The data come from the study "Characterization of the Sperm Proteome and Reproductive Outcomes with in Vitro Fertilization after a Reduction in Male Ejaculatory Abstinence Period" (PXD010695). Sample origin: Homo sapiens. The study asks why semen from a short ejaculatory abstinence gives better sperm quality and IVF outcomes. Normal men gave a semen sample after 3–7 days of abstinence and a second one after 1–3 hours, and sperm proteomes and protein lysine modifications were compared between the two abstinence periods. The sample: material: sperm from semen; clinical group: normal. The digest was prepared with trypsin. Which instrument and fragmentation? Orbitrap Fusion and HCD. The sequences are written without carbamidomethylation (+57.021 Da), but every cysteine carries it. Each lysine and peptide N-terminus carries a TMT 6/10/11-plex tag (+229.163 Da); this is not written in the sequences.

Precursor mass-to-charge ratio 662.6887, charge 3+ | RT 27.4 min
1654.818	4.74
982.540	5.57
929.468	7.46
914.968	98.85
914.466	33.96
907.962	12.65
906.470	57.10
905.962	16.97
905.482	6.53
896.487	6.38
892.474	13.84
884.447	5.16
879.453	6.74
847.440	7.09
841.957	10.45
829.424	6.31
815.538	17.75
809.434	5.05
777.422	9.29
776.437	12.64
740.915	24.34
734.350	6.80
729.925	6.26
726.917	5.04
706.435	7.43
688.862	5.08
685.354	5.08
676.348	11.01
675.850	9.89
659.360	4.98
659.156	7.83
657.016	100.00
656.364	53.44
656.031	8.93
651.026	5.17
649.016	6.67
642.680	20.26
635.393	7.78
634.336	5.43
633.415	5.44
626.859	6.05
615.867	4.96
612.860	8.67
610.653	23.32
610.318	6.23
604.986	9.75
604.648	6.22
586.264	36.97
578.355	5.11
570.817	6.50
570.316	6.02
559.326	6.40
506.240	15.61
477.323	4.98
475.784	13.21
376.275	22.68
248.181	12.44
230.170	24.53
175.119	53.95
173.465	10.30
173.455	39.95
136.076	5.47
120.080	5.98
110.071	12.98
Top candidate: unassigned
Observed mass: 1985.044 Da